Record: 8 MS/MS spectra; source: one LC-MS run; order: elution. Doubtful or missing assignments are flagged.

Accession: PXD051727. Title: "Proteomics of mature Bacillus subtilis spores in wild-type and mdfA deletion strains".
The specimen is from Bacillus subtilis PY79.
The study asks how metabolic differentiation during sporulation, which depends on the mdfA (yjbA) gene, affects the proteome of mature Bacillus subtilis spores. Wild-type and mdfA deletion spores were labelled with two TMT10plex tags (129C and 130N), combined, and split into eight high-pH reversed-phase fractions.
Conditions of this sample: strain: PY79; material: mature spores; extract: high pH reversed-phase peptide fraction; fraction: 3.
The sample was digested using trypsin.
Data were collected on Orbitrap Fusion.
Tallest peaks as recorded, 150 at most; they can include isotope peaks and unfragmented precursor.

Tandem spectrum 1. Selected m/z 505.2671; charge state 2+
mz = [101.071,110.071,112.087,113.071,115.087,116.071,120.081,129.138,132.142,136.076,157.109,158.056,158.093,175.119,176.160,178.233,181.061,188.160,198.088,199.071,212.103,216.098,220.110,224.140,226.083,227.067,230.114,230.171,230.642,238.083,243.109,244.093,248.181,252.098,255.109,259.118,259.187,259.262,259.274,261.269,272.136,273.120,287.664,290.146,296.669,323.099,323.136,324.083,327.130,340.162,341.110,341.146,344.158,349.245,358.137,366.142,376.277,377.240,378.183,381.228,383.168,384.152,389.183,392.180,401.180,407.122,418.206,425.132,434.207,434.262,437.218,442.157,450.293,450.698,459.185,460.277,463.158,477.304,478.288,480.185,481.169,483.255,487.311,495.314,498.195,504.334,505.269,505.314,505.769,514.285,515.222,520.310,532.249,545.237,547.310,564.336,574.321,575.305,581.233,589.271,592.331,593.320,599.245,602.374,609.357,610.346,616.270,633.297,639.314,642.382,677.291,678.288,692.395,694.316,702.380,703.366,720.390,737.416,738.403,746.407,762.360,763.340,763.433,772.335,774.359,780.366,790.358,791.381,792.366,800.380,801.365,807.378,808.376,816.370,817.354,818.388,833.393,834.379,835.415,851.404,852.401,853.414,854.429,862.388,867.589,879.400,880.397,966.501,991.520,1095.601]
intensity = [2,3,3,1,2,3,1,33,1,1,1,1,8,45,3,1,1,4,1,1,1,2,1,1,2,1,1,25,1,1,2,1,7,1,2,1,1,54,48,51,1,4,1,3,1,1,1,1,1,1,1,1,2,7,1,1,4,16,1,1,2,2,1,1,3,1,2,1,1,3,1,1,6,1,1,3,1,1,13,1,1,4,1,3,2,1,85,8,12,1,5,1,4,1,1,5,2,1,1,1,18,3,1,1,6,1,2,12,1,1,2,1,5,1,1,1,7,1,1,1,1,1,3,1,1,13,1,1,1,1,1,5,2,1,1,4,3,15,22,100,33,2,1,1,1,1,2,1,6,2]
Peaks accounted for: nothing assigned
Match: no confident match

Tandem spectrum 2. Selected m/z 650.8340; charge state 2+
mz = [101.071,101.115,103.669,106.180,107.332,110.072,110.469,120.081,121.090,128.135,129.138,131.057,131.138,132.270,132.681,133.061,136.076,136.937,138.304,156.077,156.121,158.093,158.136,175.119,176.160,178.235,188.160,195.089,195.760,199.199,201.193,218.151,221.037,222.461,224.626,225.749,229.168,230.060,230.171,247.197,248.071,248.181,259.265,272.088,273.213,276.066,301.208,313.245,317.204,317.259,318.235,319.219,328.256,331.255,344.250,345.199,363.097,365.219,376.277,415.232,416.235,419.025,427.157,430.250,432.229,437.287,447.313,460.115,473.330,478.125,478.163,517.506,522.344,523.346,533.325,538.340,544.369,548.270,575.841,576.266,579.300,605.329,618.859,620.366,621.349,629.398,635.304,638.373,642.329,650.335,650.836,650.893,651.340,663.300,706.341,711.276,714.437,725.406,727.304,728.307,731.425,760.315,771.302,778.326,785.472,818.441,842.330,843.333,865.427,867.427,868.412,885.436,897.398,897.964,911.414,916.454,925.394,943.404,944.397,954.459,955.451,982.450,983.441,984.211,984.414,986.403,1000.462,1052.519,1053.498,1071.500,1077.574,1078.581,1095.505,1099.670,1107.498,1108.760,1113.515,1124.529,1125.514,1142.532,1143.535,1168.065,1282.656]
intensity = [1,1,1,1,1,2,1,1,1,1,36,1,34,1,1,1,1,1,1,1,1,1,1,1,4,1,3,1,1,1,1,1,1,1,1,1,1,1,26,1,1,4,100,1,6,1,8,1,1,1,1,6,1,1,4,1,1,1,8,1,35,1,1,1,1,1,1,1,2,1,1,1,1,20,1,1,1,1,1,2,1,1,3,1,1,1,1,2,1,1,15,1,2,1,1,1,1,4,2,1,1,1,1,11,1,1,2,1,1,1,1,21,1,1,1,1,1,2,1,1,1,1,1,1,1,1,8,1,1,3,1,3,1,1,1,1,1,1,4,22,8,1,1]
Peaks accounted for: nothing assigned
Match: no peptide assigned

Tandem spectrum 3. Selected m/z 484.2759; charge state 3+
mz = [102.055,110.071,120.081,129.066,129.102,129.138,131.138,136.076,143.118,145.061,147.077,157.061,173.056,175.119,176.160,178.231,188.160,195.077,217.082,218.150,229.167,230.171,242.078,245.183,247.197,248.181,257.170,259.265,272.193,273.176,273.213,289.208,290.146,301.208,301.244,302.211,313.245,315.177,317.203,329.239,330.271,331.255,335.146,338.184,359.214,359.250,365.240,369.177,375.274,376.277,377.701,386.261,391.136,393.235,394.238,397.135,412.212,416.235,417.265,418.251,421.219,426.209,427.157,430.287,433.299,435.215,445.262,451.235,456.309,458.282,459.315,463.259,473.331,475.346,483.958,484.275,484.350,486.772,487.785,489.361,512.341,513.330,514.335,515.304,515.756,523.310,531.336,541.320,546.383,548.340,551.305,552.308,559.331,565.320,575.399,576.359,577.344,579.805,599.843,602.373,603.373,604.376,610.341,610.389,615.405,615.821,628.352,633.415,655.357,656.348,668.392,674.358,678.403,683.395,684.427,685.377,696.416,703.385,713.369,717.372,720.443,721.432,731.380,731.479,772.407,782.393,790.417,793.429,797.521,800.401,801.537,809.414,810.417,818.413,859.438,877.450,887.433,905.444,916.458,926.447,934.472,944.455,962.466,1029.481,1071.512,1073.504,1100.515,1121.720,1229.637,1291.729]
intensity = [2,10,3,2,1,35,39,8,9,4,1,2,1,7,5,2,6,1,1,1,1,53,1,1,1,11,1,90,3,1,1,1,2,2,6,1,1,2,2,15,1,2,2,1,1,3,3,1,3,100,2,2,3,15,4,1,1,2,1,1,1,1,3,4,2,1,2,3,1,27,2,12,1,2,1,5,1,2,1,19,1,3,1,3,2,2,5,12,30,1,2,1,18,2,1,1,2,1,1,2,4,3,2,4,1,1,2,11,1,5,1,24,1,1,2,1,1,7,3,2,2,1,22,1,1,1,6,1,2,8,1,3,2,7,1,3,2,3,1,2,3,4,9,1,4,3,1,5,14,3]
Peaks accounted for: 376.28 -> y1 +K[TMT6plex]; 489.36 -> y2 +L; 245.18 -> y2++; 546.38 -> y3 +G; 633.42 -> y4 +S; 818.41 -> b5; 905.44 -> b6 +S; 962.47 -> b7 +G; 359.25 -> y1-NH3; 615.41 -> y4-H2O; 800.40 -> b5-H2O; 887.43 -> b6-H2O; 944.46 -> b7-H2O; 484.28 -> parent+++; 230.17 -> tag ion; 129.14 -> reporter ion; 131.14 -> reporter ion
Match: [TMT6plex]-MNQSQSGLK[TMT6plex]
How sure: 0.25
Lower-ranked matches: none

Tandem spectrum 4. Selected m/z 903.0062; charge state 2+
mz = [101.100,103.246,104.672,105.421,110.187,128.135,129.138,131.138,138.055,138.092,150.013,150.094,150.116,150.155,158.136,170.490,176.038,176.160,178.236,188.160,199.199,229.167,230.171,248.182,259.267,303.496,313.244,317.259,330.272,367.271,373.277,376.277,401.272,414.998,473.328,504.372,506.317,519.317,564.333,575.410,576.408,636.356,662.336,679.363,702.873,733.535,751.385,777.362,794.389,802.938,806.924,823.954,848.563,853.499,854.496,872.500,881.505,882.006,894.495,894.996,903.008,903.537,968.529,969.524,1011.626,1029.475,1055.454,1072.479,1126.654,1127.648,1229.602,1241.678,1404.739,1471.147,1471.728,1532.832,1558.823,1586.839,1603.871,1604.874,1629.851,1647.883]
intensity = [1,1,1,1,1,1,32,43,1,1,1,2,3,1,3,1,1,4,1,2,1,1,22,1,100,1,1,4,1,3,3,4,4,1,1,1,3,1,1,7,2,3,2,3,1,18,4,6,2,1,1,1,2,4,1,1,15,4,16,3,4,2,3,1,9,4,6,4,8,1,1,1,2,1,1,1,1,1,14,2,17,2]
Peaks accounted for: 376.28 -> y1 +K[TMT6plex]; 733.54 -> y2 +K[TMT6plex]; 848.56 -> y3 +D; 1011.63 -> y4 +Y; 506.32 -> y4++; 1126.65 -> y5 +D; 679.36 -> b4; 794.39 -> b5 +D; 1072.48 -> b7 +YD; 662.34 -> b4-NH3; 777.36 -> b5-NH3; 1055.45 -> b7-NH3; 894.50 -> parent-NH3++; 903.01 -> parent++; 636.36 -> internal YDK[TMT6plex]; 751.39 -> internal DYDK[TMT6plex]; 230.17 -> tag ion; 128.14 -> reporter ion; 129.14 -> reporter ion; 131.14 -> reporter ion; 895.00 -> parent-NH3++ iso1; 1127.65 -> y5 iso1
Match: [TMT6plex]-QYTGDYDK[TMT6plex]K[TMT6plex]
How sure: 0.35
Lower-ranked matches: [TMT6plex]-QYTGDDYK[TMT6plex]K[TMT6plex], 0.25

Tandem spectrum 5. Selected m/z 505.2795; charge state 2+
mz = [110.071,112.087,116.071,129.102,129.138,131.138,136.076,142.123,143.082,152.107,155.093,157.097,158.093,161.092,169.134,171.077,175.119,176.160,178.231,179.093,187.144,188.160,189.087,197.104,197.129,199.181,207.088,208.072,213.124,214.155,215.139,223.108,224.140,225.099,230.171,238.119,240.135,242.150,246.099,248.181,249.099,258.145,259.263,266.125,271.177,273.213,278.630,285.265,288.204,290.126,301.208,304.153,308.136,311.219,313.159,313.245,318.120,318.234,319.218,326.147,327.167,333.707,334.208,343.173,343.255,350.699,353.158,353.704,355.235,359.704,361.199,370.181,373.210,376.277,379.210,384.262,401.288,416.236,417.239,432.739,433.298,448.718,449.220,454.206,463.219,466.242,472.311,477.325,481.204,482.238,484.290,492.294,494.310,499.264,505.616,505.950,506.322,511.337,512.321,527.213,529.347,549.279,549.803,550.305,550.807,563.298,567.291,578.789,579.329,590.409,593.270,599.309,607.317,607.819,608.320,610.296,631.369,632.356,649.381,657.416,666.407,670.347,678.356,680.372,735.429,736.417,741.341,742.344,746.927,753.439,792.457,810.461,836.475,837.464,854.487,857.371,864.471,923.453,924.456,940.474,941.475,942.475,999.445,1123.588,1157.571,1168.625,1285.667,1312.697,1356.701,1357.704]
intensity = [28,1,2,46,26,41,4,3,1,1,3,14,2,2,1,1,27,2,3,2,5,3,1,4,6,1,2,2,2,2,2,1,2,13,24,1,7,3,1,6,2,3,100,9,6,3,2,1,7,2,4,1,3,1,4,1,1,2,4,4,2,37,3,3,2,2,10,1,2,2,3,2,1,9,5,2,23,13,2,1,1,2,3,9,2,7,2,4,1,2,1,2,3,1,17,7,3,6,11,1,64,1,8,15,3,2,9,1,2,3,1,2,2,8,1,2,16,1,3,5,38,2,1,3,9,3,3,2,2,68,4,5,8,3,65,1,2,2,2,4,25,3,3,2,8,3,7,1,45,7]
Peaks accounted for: nothing assigned
Match: no peptide assigned

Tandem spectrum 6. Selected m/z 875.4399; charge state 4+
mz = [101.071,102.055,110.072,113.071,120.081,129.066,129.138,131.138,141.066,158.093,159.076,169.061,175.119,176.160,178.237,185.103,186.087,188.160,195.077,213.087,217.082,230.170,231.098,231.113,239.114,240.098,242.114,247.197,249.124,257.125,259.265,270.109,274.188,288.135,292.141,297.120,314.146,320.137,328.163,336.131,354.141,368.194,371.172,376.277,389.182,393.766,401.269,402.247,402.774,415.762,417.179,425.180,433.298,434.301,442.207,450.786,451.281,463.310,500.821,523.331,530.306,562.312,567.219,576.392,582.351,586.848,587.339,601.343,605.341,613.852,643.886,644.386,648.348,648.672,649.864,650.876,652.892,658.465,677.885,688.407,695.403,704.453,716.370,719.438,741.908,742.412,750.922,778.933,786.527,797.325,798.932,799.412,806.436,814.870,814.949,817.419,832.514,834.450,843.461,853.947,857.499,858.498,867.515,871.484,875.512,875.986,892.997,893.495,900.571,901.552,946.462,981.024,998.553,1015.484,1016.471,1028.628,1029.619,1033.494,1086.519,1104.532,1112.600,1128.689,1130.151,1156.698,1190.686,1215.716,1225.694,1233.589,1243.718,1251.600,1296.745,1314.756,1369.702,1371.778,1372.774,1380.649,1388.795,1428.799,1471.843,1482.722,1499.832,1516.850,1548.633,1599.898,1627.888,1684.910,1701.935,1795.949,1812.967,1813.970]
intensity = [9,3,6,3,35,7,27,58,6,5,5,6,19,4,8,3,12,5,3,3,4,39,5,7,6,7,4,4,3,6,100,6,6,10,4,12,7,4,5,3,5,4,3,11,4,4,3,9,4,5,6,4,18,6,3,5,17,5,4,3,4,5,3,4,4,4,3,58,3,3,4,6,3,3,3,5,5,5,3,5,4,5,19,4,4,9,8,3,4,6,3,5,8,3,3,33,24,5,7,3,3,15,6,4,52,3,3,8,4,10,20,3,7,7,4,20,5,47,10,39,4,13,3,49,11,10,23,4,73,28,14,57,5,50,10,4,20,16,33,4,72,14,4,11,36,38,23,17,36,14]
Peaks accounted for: nothing assigned
Match: unidentified
Part of the spectrum fits: [TMT6plex]-K[TMT6plex]QNQQSAAGQQGQFGTEFASETDAQQVR/4 at m/z 875.19, with 175.12 -> y1; 274.19 -> y2; 402.25 -> y3; 530.31 -> y4; 601.34 -> y5; 716.37 -> y6; 817.42 -> y7; 946.46 -> y8; 1033.49 -> y9; 1104.53 -> y10; 1243.72 -> b7; 1251.60 -> y11; 1314.76 -> b8; 1371.78 -> b9; 1499.83 -> b10; 1627.89 -> b11; 1684.91 -> b12; 1812.97 -> b13

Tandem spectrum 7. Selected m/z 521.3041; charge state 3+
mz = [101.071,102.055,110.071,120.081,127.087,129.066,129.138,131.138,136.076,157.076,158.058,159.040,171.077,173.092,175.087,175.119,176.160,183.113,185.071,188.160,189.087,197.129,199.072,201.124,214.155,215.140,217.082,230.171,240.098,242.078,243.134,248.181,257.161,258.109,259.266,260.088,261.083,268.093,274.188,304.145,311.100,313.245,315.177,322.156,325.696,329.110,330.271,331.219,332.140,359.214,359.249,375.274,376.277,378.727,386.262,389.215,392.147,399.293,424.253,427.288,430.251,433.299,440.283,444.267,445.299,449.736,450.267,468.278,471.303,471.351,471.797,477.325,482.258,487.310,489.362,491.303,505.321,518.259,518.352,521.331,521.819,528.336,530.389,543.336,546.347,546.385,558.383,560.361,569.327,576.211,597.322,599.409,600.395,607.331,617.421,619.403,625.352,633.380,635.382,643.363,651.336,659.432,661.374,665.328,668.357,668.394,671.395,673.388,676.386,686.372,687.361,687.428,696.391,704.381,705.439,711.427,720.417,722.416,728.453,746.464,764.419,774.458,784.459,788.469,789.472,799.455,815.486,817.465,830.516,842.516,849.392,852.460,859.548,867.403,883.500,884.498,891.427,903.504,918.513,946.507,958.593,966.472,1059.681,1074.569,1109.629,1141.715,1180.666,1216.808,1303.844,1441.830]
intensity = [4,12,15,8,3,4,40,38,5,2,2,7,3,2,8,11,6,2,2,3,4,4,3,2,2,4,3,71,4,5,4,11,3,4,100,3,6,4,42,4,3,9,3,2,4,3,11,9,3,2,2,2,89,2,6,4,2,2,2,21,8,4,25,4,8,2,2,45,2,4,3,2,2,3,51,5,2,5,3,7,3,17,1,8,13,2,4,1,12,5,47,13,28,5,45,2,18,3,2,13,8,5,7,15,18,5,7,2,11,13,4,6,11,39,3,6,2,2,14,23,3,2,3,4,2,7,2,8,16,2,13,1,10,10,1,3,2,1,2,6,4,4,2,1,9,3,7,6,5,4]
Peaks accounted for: nothing assigned
Match: not identified

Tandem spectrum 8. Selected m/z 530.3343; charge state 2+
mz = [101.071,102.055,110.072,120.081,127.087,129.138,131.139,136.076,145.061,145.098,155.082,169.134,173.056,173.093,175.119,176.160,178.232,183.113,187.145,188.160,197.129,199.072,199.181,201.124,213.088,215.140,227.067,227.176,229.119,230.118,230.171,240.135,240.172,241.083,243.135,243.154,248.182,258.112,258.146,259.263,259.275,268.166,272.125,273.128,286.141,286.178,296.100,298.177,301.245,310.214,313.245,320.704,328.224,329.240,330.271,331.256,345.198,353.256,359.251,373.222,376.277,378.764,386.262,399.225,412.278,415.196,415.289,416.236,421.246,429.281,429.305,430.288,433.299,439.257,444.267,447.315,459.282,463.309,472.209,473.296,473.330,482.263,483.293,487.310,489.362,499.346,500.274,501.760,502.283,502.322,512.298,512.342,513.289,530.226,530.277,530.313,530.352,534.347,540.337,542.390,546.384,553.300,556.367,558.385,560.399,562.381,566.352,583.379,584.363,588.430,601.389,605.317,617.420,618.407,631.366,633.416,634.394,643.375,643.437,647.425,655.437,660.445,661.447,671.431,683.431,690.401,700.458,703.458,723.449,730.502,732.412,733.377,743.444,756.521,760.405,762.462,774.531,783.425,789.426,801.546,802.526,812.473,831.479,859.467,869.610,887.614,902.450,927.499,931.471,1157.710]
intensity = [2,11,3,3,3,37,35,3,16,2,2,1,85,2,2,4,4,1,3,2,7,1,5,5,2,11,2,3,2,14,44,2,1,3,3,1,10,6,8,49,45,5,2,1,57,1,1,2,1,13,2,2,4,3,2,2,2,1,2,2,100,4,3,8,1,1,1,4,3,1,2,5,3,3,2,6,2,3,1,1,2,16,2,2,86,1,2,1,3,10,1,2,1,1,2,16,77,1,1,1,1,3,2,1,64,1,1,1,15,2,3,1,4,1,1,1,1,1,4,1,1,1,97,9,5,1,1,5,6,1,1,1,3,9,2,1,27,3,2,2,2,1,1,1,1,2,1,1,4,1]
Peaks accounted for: 376.28 -> y1 +K[TMT6plex]; 447.32 -> y2 +A; 560.40 -> y3 +I; 617.42 -> y4 +G; 730.50 -> y5 +L; 359.25 -> y1-NH3; 429.31 -> y2-H2O; 430.29 -> y2-NH3; 542.39 -> y3-H2O; 298.18 -> b5-H2O++; 230.17 -> tag ion; 129.14 -> reporter ion; 131.14 -> reporter ion
Match: [Acetyl]-MRLGIAK[TMT6plex]
How sure: 0.45
Lower-ranked matches: none